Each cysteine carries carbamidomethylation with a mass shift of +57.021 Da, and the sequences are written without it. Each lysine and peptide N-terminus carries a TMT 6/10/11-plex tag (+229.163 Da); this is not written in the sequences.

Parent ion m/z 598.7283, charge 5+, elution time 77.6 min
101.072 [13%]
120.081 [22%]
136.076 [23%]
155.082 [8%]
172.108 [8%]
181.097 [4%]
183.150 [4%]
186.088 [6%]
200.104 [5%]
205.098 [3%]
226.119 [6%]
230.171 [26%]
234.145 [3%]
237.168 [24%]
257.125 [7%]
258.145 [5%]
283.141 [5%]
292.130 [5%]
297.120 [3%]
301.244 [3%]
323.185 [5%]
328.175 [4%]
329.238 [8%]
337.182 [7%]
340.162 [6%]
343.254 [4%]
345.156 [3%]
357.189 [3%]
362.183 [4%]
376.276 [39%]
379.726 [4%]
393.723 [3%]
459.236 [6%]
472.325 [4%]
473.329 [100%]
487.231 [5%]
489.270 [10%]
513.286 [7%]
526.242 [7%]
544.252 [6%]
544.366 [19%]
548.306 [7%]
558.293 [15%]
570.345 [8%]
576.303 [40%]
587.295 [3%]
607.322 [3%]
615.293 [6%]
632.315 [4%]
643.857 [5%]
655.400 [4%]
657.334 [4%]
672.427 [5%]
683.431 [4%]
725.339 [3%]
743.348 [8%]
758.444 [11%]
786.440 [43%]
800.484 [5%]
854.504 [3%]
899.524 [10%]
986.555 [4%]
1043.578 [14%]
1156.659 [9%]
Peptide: VCSPIISGLYQGAGAPGAGGFGAQAPK
ID confidence: 99%
Runners-up: none
Formula: C128[13C]8H215N33[15N]2O38S; Theoretical neutral mass: 2988.5897 Da; Matched intensity: 81%; Observed mass: 2988.605 Da; Order not shown by the fragments: P4-I5, Y10-A15, P16-F21, G22-A23
Peaks accounted for:
immonium Q: 101.07
immonium F: 120.08
immonium Y: 136.08
internal PG: 155.08
internal AQ-CO: 172.11
internal QG: 186.09
internal AQ: 200.10
internal GF: 205.10
internal GAP: 226.12
intact tag: 230.17
y2^2+: 237.17
internal QGA: 257.13
internal ISG: 258.15
internal GAPG: 283.14
internal YQ: 292.13
a1: 301.24
b1: 329.24
internal PGAGG: 340.16
y1: 376.28
y2: 473.33
internal PGAGGF: 487.23
b2: 489.27
y3: 544.37
a3: 548.31
b3-H2O: 558.29
b3: 576.30
y12^2+: 643.86
y4-NH3: 655.40
y4: 672.43
a5: 758.44
b5: 786.44
y6: 800.48
b6: 899.52
b7: 986.56
b8: 1043.58
b9: 1156.66

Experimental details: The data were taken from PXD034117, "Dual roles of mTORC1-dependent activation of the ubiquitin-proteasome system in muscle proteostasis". The sample was taken from Mus musculus. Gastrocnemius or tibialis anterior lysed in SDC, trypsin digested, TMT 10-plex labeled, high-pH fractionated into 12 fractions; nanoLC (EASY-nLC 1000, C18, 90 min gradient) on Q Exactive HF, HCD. Enzymatic digestion was performed using trypsin. Instrument: Q Exactive HF.